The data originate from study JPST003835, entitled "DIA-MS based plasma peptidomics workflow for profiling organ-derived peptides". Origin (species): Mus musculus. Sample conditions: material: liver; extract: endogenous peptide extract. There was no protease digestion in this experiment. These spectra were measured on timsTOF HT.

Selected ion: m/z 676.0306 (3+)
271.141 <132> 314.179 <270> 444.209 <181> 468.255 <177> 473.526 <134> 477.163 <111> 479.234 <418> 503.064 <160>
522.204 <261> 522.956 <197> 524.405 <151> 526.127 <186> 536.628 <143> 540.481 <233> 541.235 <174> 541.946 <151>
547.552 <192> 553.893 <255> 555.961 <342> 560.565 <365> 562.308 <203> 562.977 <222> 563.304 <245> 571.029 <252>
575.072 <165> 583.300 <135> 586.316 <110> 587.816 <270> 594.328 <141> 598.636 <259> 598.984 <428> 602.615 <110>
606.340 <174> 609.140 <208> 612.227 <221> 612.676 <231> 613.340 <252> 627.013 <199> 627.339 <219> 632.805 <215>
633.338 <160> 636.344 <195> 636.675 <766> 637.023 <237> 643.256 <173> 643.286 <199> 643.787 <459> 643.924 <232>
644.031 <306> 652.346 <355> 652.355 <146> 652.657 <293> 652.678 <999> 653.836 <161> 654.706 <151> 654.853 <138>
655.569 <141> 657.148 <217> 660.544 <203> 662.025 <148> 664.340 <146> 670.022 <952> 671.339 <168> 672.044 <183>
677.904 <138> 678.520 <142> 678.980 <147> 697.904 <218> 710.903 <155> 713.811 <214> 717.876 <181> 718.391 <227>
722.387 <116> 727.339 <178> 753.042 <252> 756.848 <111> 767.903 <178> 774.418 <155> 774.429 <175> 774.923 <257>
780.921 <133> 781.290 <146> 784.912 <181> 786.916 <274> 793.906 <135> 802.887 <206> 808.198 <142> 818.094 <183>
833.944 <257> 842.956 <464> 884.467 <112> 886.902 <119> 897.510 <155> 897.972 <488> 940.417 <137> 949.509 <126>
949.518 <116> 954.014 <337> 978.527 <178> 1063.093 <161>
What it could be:
* AGGGVHIQPRYREFPQLT, 0.90
Molecular formula: C91H140N28O25
Calculated monoisotopic mass: 2025.0544 Da
Error: +7.7 ppm
Matched intensity: 18%
Backbone bonds with an ion: 8 of 17
Protein match: NADH dehydrogenase [ubiquinone] 1 beta subcomplex subunit 2, mitochondrial (Ndufb2, Q9CPU2)
Residues: 34-51
Neutral mass: 2025.070 Da
Fragment matches: 653.836 [y(10)^2], 717.876 [y(11)^2], 774.418 [y(12)^2], 842.956 [y(13)^2], 949.509 [y(16)^2], 633.338 [y(16)^3], 652.346 [y(17)^3], 479.234 [b(6)], 784.912 [b(14)^2], 954.014 [b(17)^2], 833.944 [y(13)-H2O^2], 670.022 [precursor-H2O^3], 774.923 [y(12)^2 M+1]